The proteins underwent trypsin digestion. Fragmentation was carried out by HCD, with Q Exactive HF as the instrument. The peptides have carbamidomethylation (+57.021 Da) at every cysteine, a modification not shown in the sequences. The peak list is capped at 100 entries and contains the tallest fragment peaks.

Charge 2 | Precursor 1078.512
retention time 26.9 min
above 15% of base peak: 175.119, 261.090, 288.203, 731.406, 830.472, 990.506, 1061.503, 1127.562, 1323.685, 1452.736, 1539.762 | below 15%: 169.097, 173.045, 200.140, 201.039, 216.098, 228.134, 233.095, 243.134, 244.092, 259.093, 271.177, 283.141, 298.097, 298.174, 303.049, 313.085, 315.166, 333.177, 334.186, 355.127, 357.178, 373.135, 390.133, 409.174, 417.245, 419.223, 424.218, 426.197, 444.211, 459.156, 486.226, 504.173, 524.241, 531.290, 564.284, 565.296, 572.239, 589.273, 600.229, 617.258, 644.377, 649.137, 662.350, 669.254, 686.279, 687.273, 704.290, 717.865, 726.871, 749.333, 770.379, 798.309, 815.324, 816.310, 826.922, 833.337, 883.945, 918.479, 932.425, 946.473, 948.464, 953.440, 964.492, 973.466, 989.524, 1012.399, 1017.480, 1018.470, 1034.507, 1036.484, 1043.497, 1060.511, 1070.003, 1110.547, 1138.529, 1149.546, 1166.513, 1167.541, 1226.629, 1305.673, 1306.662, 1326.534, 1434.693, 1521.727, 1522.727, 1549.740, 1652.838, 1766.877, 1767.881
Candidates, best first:
* MEENLSEPVHCVSLNEIR (confidence 99%)
Elemental formula: C89H146N26O32S2; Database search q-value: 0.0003; Precursor neutral mass: 2155.009 Da; Residues the ladder does not order: M1-E2
Annotated peaks: y11+ 1323.69 | y8+ 990.51 | y9+ 1127.56 | y13+ 1539.76 | b2+ 261.09 | y6+ 731.41 | y2+ 288.20 | y7+ 830.47 | y12+ 1452.74 | y1+ 175.12 | y9++ 564.28 | b4+ 504.17 | y11++ 662.35 | b5+ 617.26 | a2+ 233.10 | b3+ 390.13 | prec-NH3++ 1070.00 | int. EN 244.09 | int. EEN 373.14 | y10+ 1226.63 | y4+ 531.29 | y11-NH3+ 1306.66 | int. NL 228.13 | int. ENL 357.18 | int. EEN-H2O 355.13 | b10+ 1166.51 | y12-H2O++ 717.87 | b7-H2O+ 815.32 | y14+ 1652.84 | int. NL-CO 200.14 | y15++ 883.95 | y13-NH3+ 1522.73 | b7+ 833.34 | y13++ 770.38 | y5+ 644.38 | y3+ 417.25 | b6+ 704.29 | b6-NH3+ 687.27 | y14++ 826.92 | y8-NH3+ 973.47 | int. PVH 334.19 | b5-NH3+ 600.23 | y15+ M+1 1767.88 | y2-NH3+ 271.18 | int. EE 259.09 | y9-NH3+ 1110.55 | int. ENLS 444.21 | int. NLS 315.17 | int. EN-CO 216.10 | int. EI 243.13 | y13-H2O+ 1521.73 | y11-H2O+ 1305.67 | b11+ 1326.53 | int. HC 298.10 | b7-NH3+ 816.31 | b6-H2O+ 686.28 | y15+ 1766.88 | y16++ 948.46 | y12++ 726.87